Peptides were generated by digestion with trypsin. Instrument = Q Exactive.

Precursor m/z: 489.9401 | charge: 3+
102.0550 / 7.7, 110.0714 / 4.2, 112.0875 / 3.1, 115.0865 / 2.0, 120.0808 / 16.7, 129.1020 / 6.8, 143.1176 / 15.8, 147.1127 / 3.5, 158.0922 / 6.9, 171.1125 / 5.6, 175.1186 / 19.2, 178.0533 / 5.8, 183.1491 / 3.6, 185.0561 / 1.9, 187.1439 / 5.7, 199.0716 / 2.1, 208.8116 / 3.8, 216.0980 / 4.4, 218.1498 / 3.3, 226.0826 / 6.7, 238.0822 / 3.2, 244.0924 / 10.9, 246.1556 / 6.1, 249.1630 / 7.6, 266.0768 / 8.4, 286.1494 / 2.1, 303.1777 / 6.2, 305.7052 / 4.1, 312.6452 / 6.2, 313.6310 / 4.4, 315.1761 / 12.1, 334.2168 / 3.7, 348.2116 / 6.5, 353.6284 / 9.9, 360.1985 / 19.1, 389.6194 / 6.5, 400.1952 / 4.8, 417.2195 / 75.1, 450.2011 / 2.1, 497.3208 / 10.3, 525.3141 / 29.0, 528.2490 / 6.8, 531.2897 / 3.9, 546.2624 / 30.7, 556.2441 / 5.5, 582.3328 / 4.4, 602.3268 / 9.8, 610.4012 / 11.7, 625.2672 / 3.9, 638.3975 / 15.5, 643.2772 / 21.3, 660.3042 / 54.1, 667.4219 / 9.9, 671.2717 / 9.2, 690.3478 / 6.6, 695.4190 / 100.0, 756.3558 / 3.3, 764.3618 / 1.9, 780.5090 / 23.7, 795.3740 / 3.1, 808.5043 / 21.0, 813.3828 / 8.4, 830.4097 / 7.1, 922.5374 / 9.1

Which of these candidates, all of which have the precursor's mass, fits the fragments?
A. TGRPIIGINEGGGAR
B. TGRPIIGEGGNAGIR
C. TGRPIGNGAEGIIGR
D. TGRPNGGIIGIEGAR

TGRPIIGINEGGGAR, listed as A. Matched b and y fragment ions: 16 for A, 8 for B, 5 for C and 6 for D.

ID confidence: 0.99
Interpreted peaks: 102.0550 is imm E, 112.0875 is imm R-NH3, 143.1176 is int. IG-CO, 158.0922 is b3(2+), 171.1125 is int. IG, 175.1186 is y1, 216.0980 is int. NE-CO, 226.0826 is int. NE-H2O, 244.0924 is int. NE, 246.1556 is y2, 286.1494 is y3-NH3, 303.1777 is y3, 315.1761 is b3, 348.2116 is b7(2+), 360.1985 is y4, 400.1952 is y5-NH3, 417.2195 is y5, 497.3208 is a5, 525.3141 is b5, 528.2490 is y6-H2O, 546.2624 is y6, 610.4012 is a6, 638.3975 is b6, 643.2772 is y7-NH3, 660.3042 is y7, 667.4219 is a7, 695.4190 is b7, 756.3558 is y8-NH3, 780.5090 is a8, 808.5043 is b8, 813.3828 is y9-NH3, 830.4097 is y9, 922.5374 is b9